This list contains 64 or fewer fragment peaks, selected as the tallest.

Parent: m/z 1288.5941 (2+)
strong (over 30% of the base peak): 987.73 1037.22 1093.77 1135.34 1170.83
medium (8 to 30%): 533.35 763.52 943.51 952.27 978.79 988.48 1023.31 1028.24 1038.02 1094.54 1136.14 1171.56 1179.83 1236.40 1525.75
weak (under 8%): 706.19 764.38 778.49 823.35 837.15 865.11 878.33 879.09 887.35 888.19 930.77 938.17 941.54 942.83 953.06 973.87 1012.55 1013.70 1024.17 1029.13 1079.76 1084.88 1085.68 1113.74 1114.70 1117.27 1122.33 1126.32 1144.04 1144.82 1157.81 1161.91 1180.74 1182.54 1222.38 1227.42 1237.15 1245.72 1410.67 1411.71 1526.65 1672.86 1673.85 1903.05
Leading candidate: [+229.1629]-TSDMGGYATC[+57.0215]HDFTEAVITALS
Estimated confidence: 99%
Elemental formula: C107[13C]4H171N26[15N]O39S2 | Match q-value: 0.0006 | Measured neutral mass: 2575.174 Da
Peak annotations: b3 = 533.35; b12++ = 763.52; b6 = 778.49; b7 = 941.54; b15++ = 952.27; b16++ = 987.73; b8 = 1012.55; b8 13C = 1013.70; b17-H2O++ = 1028.24; b17++ = 1037.22; b18++ = 1093.77; b19-H2O++ = 1135.34; b20-H2O++ = 1170.83; b20++ = 1179.83; b21++ = 1236.40; a10 = 1245.72; b11 = 1410.67; b11 13C = 1411.71; b12 = 1525.75; b12 13C = 1526.65; b13 = 1672.86; b13 13C = 1673.85

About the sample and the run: Taxonomy: Mus musculus. Experimental condition: strain: C57BL/6 background; material: tibialis anterior muscle; health: mixed: healthy and Duchenne muscular dystrophy models; time: 80 weeks of age; multiplexed genotypes: wild type, mdx, mdx52 (3 mice each). The proteins underwent trypsin digestion. Acquisition details: instrument Q Exactive, fragmentation CID. Fragment m/z values are accurate only to about 0.5.